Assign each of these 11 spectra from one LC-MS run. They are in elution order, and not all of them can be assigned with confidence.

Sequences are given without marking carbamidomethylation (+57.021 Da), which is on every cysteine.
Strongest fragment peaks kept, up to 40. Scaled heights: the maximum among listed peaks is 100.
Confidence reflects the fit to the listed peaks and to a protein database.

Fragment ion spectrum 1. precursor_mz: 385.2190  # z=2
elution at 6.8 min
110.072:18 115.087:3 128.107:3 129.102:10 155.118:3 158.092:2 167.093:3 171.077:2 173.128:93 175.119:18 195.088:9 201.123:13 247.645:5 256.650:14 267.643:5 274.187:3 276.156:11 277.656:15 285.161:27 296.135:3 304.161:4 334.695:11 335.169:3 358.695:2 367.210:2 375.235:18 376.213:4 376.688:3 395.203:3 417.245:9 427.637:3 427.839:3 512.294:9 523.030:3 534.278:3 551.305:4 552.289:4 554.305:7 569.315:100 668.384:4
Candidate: TVGHTVR
Assignment confidence: high, 99%
Mods: none
Backbone bonds with an ion: 6 of 6
Order not fixed by the main ion series: none
Peak identities: {"imm H": 110.07, "y1-NH3": 158.09, "int GH-CO": 167.09, "a2": 173.13, "y1": 175.12, "int GH": 195.09, "b2": 201.12, "y4-H2O²⁺": 247.65, "y4²⁺": 256.65, "y2": 274.19, "y5-H2O²⁺": 276.16, "y5²⁺": 285.16, "int GHT": 296.14, "y6²⁺": 334.70, "a4": 367.21, "y3": 375.24, "precursor-H2O²⁺": 376.21, "b4": 395.20, "y4": 512.29, "y5-H2O": 551.31, "y5-NH3": 552.29, "y5": 569.32, "y6": 668.38}

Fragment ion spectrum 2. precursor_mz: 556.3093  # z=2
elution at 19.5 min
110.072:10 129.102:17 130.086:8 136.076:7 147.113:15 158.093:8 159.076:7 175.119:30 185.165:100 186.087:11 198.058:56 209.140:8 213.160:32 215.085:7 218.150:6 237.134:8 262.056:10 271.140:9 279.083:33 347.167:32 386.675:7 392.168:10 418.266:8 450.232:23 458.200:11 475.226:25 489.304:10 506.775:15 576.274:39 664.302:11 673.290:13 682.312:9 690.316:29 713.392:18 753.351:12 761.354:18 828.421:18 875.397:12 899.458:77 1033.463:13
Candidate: VIADSHASLAK
Assignment confidence: high, 99%
Mods: none
Backbone bonds with an ion: 8 of 10
Order not fixed by the main ion series: S5-H6, S8-L9
Peak identities: {"imm H": 110.07, "y1-H2O": 129.10, "y1-NH3": 130.09, "y1": 147.11, "int AS": 159.08, "a2": 185.17, "b2": 213.16, "y2": 218.15, "y4": 418.27, "y9²⁺": 450.23, "y5": 489.30, "y10²⁺": 506.78, "y7": 713.39, "y8": 828.42, "y9": 899.46}

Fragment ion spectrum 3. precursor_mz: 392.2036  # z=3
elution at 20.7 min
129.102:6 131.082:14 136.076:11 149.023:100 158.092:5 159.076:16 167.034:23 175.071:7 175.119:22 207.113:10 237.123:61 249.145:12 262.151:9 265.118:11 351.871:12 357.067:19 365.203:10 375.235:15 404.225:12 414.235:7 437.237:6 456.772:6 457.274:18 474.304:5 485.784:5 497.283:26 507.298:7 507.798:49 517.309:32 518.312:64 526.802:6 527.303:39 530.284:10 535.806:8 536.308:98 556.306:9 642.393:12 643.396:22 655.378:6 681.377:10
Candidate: DSVTK[GG]HFAR
Assignment confidence: fairly high, 90%
Mods: a diglycine remnant of ubiquitin on K5
Backbone bonds with an ion: 3 of 8
Order not fixed by the main ion series: D1-V3, T4-K5, H6-A8
Peak identities: {"y1-NH3": 158.09, "a2": 175.07, "y1": 175.12, "y6²⁺": 437.24, "y4": 530.28}

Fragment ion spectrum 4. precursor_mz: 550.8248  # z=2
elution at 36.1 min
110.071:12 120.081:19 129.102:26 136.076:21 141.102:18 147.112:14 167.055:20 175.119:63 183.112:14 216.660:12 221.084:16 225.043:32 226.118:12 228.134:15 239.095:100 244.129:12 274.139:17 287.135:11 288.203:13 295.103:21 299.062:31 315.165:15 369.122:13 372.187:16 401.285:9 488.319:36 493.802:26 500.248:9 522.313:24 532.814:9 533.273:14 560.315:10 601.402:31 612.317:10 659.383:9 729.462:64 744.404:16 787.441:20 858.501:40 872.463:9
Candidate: K[GG]EQISLIR
Assignment confidence: high, 99%
Mods: a diglycine remnant of ubiquitin on K1
Backbone bonds with an ion: 7 of 7
Order not fixed by the main ion series: none
Peak identities: {"y1": 175.12, "y2": 288.20, "b2": 372.19, "y3": 401.29, "y4": 488.32, "b3": 500.25, "y5": 601.40, "y6": 729.46, "y7": 858.50}

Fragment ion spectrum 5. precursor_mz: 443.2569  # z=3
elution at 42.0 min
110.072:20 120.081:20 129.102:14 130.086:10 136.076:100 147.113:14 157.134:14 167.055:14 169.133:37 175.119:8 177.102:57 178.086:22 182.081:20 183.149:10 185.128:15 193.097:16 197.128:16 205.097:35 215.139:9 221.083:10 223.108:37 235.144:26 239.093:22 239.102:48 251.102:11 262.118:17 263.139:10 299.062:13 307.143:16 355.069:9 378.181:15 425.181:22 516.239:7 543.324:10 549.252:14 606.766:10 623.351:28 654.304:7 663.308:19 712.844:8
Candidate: IALAVK[GG]DEVQK
Assignment confidence: low, 60%
Peak identities: {"y1-H2O": 129.10, "y1-NH3": 130.09, "y1": 147.11, "a2": 157.13, "b2": 185.13}

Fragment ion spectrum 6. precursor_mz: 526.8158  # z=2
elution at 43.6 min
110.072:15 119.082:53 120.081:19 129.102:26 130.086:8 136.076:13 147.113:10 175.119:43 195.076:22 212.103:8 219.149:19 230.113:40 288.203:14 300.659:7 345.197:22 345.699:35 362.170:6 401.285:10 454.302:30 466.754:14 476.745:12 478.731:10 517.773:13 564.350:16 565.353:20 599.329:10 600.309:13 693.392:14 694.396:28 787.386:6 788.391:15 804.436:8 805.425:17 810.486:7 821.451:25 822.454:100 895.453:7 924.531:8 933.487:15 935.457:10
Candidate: KNWVAPPLK
Assignment confidence: fairly high, 90%
Mods: none
Backbone bonds with an ion: 4 of 8
Order not fixed by the main ion series: W3-A5, P6-L8
Peak identities: {"y1-H2O": 129.10, "y1-NH3": 130.09, "y1": 147.11, "y4": 454.30, "b5": 599.33, "y7": 810.49, "y8": 924.53}

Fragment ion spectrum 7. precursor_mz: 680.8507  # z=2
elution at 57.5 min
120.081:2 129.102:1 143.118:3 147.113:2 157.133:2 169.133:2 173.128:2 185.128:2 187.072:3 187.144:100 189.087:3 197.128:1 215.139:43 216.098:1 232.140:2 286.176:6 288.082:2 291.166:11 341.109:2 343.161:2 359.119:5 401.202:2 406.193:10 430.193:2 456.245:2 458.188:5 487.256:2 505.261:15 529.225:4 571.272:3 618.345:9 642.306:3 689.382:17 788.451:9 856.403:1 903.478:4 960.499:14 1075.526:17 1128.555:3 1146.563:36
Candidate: TLADGDVAIVDGSK
Assignment confidence: high, 99%
Mods: none
Backbone bonds with an ion: 11 of 13
Order not fixed by the main ion series: T1-L2, G12-S13
Peak identities: {"y1-H2O": 129.10, "y1": 147.11, "int LA-CO": 157.13, "int LA": 185.13, "int AD": 187.07, "a2": 187.14, "b2-H2O": 197.13, "b2": 215.14, "b3": 286.18, "int DGD": 288.08, "y3": 291.17, "int GDVA": 343.16, "int ADGD": 359.12, "b4": 401.20, "y4": 406.19, "y5": 505.26, "y6": 618.35, "y7": 689.38, "y8": 788.45, "y9": 903.48, "y10": 960.50, "y11": 1075.53, "y12-H2O": 1128.56, "y12": 1146.56}

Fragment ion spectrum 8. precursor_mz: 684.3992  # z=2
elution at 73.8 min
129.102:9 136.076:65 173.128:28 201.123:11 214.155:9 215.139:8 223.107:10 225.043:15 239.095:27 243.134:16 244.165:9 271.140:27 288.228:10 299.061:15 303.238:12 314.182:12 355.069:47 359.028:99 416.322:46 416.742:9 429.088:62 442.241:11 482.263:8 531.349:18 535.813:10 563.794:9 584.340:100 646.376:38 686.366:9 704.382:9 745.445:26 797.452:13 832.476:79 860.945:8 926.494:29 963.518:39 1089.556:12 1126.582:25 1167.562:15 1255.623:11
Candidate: VTPPLQLQSLSGK
Assignment confidence: low, 60%
Peak identities: {"y1-H2O": 129.10, "a2": 173.13, "b2": 201.12, "y10²⁺": 535.81, "y11²⁺": 584.34}

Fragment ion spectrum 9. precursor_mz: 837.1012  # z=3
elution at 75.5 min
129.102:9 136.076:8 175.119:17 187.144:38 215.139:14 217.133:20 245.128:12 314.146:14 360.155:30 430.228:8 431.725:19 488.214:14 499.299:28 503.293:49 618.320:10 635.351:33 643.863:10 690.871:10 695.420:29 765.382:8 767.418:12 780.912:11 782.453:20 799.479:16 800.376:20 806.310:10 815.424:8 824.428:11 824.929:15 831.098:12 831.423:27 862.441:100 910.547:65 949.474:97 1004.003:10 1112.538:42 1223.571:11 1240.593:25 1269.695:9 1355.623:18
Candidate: TLQRPVSKPFDQYSPFDQSIR
Assignment confidence: high, 99%
Mods: none
Backbone bonds with an ion: 14 of 20
Order not fixed by the main ion series: T1-L2, Q3-R4, P5-V6, P9-F10, Q18-I20
Peak identities: {"imm Y": 136.08, "y1": 175.12, "a2": 187.14, "b2": 215.14, "int PF-CO": 217.13, "int PF": 245.13, "int PFD": 360.16, "y7²⁺": 431.73, "int PFDQ": 488.21, "b4": 499.30, "y4": 503.29, "y5": 618.32, "b11²⁺": 635.35, "b12-NH3²⁺": 690.87, "b6": 695.42, "y6": 765.38, "b13²⁺": 780.91, "b7": 782.45, "y13²⁺": 800.38, "b14-H2O²⁺": 815.42, "b14²⁺": 824.43, "b14²⁺ 13C": 824.93, "precursor-H2O³⁺": 831.10, "precursor-NH3³⁺": 831.42, "y7": 862.44, "b8": 910.55, "y8": 949.47, "b17²⁺": 1004.00, "y9": 1112.54, "y10-NH3": 1223.57, "y10": 1240.59, "b11": 1269.70, "y11": 1355.62}

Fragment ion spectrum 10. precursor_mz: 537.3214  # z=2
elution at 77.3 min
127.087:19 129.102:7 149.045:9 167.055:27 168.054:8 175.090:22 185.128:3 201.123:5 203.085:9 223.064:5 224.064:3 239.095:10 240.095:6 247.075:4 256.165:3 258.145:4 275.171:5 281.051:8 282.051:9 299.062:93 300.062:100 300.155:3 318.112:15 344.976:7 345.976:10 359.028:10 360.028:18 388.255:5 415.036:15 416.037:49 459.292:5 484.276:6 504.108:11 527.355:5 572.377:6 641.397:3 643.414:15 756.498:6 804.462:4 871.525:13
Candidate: GVIYNPLIGK
Assignment confidence: fairly high, 90%
Mods: none
Backbone bonds with an ion: 3 of 9
Order not fixed by the main ion series: G1-I3, P6-K10
Peak identities: {"a2": 129.10, "y5": 527.36, "y6": 641.40, "y7": 804.46}
Probable second peptide in the scan: AMDIALALQK (2+, m/z 537.31): b2 203.09, y2 275.17, b3 318.11, y3 388.26, y4 459.29, y5 572.38, y6 643.41, y7 756.50, y8 871.53

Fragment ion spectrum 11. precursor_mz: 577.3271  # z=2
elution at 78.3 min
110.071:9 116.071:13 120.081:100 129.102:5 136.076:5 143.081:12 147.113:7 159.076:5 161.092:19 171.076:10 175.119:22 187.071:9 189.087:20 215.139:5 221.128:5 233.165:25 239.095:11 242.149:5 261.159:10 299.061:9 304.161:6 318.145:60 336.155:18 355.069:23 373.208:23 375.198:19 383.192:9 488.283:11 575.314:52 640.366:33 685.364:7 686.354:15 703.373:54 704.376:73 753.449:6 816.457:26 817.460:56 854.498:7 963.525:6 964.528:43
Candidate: GEITLPGLPEK
Assignment confidence: fairly high, 90%
Mods: none
Backbone bonds with an ion: 6 of 10
Order not fixed by the main ion series: G1-E2, P6-L8, P9-E10
Peak identities: {"y1-H2O": 129.10, "y1": 147.11, "a2": 159.08, "b2": 187.07, "y3": 373.21, "b4-H2O": 383.19, "y6": 640.37, "y7": 753.45, "y8": 854.50}
Probable second peptide in the scan: STFLQSIAER (2+, m/z 576.31): y1 175.12, b2 189.09, y2 304.16, b3 336.16, y3 375.20, y4 488.28, y5 575.31, y6 703.37, y7 816.46, y8 963.53

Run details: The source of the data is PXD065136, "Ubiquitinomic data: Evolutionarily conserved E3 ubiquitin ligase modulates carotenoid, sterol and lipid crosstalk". Material from Phaffia rhodozyma was analysed. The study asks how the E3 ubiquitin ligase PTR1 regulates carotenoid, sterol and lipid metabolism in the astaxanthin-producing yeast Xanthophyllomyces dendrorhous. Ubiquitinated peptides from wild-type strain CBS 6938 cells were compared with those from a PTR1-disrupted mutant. Conditions of this sample: strain: CBS 6938; genotype: wild type; material: cells; time: 12 h culture; extract: K-ε-GG ubiquitin remnant peptide enrichment. Proteolysis was carried out with trypsin. MS2 spectra: HCD, acquired on Q Exactive HF-X.